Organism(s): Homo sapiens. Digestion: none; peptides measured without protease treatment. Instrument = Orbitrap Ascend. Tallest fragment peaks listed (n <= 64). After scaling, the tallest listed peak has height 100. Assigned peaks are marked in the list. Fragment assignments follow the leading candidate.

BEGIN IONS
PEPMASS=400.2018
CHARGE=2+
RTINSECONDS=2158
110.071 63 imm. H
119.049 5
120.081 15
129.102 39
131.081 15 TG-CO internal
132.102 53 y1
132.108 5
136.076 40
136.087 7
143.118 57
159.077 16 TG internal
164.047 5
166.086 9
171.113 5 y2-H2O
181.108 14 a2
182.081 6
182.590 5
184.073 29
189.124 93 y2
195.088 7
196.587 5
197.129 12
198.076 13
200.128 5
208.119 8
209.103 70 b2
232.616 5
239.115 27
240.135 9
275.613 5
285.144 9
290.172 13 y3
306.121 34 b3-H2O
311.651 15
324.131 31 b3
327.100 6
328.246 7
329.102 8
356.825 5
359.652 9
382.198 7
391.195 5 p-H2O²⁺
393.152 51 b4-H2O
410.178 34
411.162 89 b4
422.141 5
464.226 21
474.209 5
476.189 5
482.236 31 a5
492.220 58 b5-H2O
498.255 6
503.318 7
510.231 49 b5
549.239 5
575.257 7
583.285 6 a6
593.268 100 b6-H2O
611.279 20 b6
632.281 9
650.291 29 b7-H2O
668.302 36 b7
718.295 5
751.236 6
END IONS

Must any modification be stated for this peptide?
Negative.

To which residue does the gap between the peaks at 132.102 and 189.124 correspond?
The distance between the peaks is 57.022, which fits the residue mass of glycine (G), 57.021.

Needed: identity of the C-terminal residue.
Leucine or isoleucine (L/I)

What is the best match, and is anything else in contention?
HADSVTGL
Estimated confidence: 99%
Alternative assignments: -

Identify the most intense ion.
m/z 593.268: b6-H2O, the first 6 residues (HADSVT), charge 1+ after loss of water.

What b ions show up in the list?
b2, b3, b4, b5, b6 and b7.